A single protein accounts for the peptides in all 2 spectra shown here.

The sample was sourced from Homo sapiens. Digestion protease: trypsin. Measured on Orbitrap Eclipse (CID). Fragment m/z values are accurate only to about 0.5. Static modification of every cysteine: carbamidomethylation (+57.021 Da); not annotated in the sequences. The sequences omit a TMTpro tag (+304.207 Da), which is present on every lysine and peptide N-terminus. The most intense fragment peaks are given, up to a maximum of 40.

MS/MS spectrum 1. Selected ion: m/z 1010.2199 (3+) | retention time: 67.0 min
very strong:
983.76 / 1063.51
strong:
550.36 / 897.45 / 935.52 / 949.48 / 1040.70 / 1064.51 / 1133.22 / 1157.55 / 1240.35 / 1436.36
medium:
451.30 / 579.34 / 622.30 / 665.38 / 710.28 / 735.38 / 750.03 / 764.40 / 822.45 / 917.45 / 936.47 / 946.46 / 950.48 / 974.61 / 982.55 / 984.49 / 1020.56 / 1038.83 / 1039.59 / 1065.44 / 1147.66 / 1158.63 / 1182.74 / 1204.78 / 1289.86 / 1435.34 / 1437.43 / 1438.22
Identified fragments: y1 451.30 | y2 550.36 | y8++ 579.34 | b3 622.30 | y3 665.38 | b4 735.38 | y11++ 750.03 | y4 764.40 | b5 822.45 | b6-H2O 917.45 | b6 935.52 | y6 949.48 | y6 iso1 950.48 | y16-H2O++ 974.61 | y16++ 983.76 | y7 1020.56 | b17++ 1040.70 | b7 1063.51 | b7 iso1 1064.51 | b19++ 1133.22 | y19++ 1147.66 | y8 1157.55 | y8 iso1 1158.63 | b20++ 1182.74 | b21++ 1240.35 | b22++ 1289.86
Best match: TTDLSIQPPSADLEVHAGQVDVK - 0.99

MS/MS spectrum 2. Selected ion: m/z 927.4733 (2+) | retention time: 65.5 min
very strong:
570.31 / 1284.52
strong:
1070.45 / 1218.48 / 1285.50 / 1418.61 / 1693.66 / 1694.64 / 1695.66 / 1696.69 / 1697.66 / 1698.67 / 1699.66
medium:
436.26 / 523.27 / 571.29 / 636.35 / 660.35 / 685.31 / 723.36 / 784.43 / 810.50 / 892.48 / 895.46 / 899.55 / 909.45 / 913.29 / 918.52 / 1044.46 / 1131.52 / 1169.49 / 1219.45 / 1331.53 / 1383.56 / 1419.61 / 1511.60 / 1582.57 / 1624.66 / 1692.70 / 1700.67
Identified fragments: b1 436.26 | b2 523.27 | y5 570.31 | y5 iso1 571.29 | b3 636.35 | y6 685.31 | b4 723.36 | y7 784.43 | b5 810.50 | y8-H2O 895.46 | y8 or a6 913.29 | precursor-H2O++ 918.52 | y9 1044.46 | b7 1070.45 | y10 1131.52 | b8 1169.49 | y11 1218.48 | y11 iso1 1219.45 | b9 1284.52 | b9 iso1 1285.50 | y12 1331.53 | b10 1383.56 | y13 1418.61 | y13 iso1 1419.61 | b11 1511.60
Best match: MSLSSMEVDVQAPR - 0.99

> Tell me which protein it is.
Protein AHNAK2 (AHNAK2, Q8IVF2).